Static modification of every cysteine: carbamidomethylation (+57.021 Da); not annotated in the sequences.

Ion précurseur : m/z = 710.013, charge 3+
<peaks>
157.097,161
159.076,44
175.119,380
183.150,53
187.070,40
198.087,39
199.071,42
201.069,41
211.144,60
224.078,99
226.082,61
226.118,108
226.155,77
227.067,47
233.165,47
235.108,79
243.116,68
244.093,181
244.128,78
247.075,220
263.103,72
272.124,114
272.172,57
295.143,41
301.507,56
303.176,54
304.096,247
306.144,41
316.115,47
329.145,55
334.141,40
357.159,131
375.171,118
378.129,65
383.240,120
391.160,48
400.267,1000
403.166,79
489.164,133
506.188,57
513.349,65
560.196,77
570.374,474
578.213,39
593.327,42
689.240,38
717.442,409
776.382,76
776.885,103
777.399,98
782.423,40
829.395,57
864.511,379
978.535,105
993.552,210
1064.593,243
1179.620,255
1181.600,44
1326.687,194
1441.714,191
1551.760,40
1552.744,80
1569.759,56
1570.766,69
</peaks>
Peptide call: GVMDGVQDFDAEFFGIPKR (0.99)
Theoretical neutral mass: 2127.0095 Da
Intensity explained: 77%
Cleavages seen: 13 of 18
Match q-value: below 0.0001
Neutral mass: 2127.017 Da
Peak assignments: y1 (175.119) | y3 (400.267) | y4 (513.349) | y5 (570.374) | y6 (717.442) | y7 (864.511) | y8 (993.552) | y9 (1064.593) | y10 (1179.620) | y11 (1326.687) | y12 (1441.714) | b2 (157.097) | b4 (403.166) | y3-NH3 (383.240) | y13-H2O (1551.760) | y13-NH3 (1552.744) | y13-H2O²⁺ (776.382) | a4 (375.171) | int DA-CO (159.076) | int IP-CO (183.150) | int DA (187.070) | int IP (211.144) | int PK (226.155) | int DF-CO (235.108) | int QD (244.093) | int MD (247.075) | int DF (263.103) | int DGV (272.124) | int FF (295.143) | int MDG (304.096) | int DAE (316.115) | int FDA (334.141) | int DFD (378.129) | int QDF (391.160) | int QDFD (506.188) | y13-H2O²⁺ M+1 (776.885)

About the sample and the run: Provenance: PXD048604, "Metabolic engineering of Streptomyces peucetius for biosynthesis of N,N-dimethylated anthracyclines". Species of origin: Streptomyces peucetius subsp. caesius. Cleaved with trypsin. Data were collected with HCD fragmentation on Q Exactive HF.